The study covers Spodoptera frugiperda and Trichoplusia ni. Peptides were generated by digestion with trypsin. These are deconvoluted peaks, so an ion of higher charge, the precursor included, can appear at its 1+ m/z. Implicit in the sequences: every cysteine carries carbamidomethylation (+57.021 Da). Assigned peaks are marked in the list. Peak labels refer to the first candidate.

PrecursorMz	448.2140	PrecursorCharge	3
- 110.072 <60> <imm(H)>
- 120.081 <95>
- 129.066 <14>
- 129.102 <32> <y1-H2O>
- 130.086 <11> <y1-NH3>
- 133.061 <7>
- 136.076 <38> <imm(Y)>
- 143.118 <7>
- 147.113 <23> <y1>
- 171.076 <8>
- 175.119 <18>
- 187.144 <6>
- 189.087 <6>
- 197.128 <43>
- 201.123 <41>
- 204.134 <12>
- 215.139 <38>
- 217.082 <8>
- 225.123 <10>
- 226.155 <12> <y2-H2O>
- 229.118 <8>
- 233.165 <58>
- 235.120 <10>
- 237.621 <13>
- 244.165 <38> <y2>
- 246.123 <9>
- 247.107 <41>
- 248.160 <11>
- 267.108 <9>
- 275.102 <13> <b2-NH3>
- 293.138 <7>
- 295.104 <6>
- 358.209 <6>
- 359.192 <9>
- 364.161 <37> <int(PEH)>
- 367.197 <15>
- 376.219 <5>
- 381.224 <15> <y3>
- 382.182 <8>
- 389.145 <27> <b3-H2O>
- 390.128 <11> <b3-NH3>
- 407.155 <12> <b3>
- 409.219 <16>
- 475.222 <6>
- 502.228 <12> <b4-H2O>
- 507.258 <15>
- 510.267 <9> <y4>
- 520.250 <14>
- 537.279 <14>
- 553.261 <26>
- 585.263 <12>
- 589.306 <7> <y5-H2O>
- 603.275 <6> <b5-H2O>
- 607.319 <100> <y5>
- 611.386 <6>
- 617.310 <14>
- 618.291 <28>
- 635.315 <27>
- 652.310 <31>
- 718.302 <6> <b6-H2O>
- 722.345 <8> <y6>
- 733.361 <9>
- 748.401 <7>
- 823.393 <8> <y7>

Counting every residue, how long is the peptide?
Length: 11 residues.

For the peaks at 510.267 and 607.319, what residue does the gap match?
Delta = 97.052; match: proline (P) (residue mass 97.053).

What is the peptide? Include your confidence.
QYDITDPEHPK
Estimated confidence: 99%

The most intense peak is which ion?
m/z 607.319 = y5; the last 5 residues (PEHPK), charge 1+.

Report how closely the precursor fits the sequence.
Against the calculated m/z of 448.2140, the error is +0.1 ppm.

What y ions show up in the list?
y1, y2, y3, y4, y5, y6 and y7.